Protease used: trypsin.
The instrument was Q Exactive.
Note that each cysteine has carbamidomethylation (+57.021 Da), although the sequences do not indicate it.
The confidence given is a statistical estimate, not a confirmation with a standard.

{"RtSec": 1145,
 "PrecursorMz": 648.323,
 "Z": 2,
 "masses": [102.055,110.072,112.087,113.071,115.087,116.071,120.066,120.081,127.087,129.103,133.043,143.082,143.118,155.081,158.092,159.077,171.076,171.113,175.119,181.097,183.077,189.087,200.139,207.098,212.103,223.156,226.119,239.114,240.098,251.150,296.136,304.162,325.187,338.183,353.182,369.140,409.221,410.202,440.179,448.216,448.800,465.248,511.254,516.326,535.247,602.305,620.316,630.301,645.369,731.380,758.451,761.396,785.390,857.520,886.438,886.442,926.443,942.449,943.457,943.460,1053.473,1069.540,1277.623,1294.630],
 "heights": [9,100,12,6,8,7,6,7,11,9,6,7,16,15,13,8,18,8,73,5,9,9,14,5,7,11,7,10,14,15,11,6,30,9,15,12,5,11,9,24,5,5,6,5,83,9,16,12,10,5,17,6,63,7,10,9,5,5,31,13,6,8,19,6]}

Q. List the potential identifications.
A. [Gln->pyro-Glu]-QAGLGTHLSGSER
Conf.: firm

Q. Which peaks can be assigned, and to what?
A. 102.055 = imm(E), 110.072 = imm(H), 112.087 = imm(R-NH3), 143.118 = int. GL-CO, 155.081 = a2, 158.092 = y1-NH3, 159.077 = int. GT, 171.113 = int. GL, 175.119 = y1, 183.077 = b2, 212.103 = a3, 223.156 = int. HL-CO, 239.114 = int. TH, 240.098 = b3, 251.150 = int. HL, 296.136 = int. GTH, 304.162 = y2, 325.187 = a4, 338.183 = int. HLS, 353.182 = b4, 409.221 = int. LGTH, 410.202 = b5, 448.216 = y4, 511.254 = b6, 535.247 = y5, 630.301 = b7-H2O, 761.396 = b8, 785.390 = y7, 886.438 = y8, 943.460 = y9

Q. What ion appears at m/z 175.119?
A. At m/z 175.119 the ion is y1, which denotes the last residue (R), charge 1+.